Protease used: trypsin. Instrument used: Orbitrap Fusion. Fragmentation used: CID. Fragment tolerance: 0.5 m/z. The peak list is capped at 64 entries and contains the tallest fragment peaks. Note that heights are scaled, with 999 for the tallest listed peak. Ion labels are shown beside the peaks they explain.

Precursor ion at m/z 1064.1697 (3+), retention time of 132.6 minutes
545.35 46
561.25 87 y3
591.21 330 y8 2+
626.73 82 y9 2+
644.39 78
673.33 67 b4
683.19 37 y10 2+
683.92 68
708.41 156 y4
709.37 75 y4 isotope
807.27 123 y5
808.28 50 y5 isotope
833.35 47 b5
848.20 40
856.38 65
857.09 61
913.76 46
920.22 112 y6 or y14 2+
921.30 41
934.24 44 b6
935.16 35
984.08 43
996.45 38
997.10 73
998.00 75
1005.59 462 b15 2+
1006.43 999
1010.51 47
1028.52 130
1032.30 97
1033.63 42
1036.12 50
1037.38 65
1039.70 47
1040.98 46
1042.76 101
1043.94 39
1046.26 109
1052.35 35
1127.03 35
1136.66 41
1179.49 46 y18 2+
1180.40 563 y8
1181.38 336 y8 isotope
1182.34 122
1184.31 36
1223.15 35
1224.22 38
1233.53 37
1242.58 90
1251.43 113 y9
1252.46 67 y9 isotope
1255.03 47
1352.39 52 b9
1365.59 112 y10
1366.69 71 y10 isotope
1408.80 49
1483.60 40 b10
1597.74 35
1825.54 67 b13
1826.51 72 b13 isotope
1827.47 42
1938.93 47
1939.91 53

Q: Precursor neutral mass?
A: 3189.487 Da, i.e. (m/z − 1.00728) × 3.

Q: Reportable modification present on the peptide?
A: Yes. What should be reported: a TMT 6/10/11-plex tag on the N-terminus, carbamidomethylation on C5, carbamidomethylation on C7, oxidation on M20 and a TMT 6/10/11-plex tag on K23.

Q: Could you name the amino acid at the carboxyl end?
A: Lysine, K.

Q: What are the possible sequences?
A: (tmt)-DSLQC(cam)TC(cam)EEMNDINAPYLVM(ox)GQK(tmt)
Posterior probability: 0.99
Alternative assignments: -

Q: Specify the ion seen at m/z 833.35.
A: That peak, m/z 833.35, is b5: the first 5 residues (DSLQC), charge 1+.